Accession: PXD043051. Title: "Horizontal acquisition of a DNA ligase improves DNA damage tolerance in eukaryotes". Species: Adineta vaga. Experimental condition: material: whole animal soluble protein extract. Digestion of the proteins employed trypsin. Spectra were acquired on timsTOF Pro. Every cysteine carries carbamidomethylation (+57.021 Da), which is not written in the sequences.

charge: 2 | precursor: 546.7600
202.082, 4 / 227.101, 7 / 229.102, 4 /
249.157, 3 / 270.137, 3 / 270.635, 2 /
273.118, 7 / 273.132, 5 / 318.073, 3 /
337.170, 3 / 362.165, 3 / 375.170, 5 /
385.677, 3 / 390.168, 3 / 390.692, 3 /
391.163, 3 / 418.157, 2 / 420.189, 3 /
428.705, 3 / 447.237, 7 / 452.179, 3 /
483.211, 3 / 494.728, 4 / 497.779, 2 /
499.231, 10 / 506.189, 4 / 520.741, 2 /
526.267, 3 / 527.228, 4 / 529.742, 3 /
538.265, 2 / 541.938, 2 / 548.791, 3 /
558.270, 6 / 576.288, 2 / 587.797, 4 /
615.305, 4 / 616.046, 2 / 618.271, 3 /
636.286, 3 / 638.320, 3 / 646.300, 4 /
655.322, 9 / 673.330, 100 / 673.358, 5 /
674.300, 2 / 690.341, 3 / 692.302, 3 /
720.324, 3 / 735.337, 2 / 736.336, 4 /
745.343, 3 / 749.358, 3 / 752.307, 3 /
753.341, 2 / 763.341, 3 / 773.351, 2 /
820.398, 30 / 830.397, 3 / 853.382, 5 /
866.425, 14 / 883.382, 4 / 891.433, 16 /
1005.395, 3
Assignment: SNAFPEYHK
Match confidence: 0.99
PTMs: none | Molecular formula: C50H69N13O15 | Matched intensity: 57% | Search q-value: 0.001 | Neutral mass: 1091.505 Da | Cleavage: one end was not made by the enzyme | Order taken from the database: S1-N2, Y7-K9
Assigned peaks: 202.082 [b2], 227.101 [int(PE)], 273.118 [b3], 337.170 [y5^2], 390.168 [int(PEY)], 420.189 [b4], 447.237 [y3], 494.728 [y8-NH3^2], 499.231 [b5-H2O], 527.228 [int(PEYH)], 558.270 [y4-H2O], 576.288 [y4], 655.322 [y5-H2O], 673.330 [y5], 820.398 [y6], 891.433 [y7]